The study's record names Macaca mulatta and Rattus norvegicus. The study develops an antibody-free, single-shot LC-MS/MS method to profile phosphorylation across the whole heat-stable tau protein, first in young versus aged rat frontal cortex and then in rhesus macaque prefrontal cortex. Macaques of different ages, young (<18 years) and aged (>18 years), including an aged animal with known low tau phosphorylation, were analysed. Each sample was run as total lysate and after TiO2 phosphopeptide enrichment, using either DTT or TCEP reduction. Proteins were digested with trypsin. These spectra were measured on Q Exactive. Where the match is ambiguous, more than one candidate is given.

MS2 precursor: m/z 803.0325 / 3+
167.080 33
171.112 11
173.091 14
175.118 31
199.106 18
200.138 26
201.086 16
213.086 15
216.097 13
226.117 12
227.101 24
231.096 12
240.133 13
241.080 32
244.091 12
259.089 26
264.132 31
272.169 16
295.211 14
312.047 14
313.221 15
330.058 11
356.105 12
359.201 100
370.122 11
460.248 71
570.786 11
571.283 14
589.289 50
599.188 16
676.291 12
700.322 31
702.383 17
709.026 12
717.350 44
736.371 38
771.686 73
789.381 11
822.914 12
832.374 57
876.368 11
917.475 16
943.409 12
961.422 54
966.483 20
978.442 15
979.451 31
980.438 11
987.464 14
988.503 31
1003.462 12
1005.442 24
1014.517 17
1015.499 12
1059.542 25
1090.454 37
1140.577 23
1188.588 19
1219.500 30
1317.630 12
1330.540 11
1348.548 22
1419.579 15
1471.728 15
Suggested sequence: AKLPEYSQAAEEEEDQETPSR
Posterior probability: 99%
PTMs: none
Formula: C100H155N27O42
Explained intensity: 64%
Backbone bonds with an ion: 15 of 20
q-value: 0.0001
Species: Rattus norvegicus
What each peak is:
167.080 33 ?
171.112 11 internal TP-CO
173.091 14 internal AE-CO
175.118 31 y1
199.106 18 internal TP
200.138 26 b2
201.086 16 internal AE
213.086 15 internal ET-H2O
216.097 13 internal SQ
226.117 12 ?
227.101 24 internal PE
231.096 12 internal ET
240.133 13 ?
241.080 32 internal EE-H2O
244.091 12 internal DQ
259.089 26 internal EE
264.132 31 ?
272.169 16 ?
295.211 14 b3-H2O
312.047 14 ?
313.221 15 b3
330.058 11 ?
356.105 12 ?
359.201 100 y3
370.122 11 ?
460.248 71 y4
570.786 11 ?
571.283 14 y5-H2O
589.289 50 y5
599.188 16 ?
676.291 12 internal PEYSQA
700.322 31 y6-NH3
702.383 17 b6
709.026 12 ?
717.350 44 y6
736.371 38 ?
771.686 73 ?
789.381 11 ?
822.914 12 ?
832.374 57 y7
876.368 11 ?
917.475 16 b8
943.409 12 y8-H2O
961.422 54 y8
966.483 20 ?
978.442 15 ?
979.451 31 ?
980.438 11 ?
987.464 14 ?
988.503 31 b9
1003.462 12 ?
1005.442 24 ?
1014.517 17 ?
1015.499 12 ?
1059.542 25 b10
1090.454 37 y9
1140.577 23 ?
1188.588 19 b11
1219.500 30 y10
1317.630 12 b12
1330.540 11 y11-H2O
1348.548 22 y11
1419.579 15 y12
1471.728 15 ?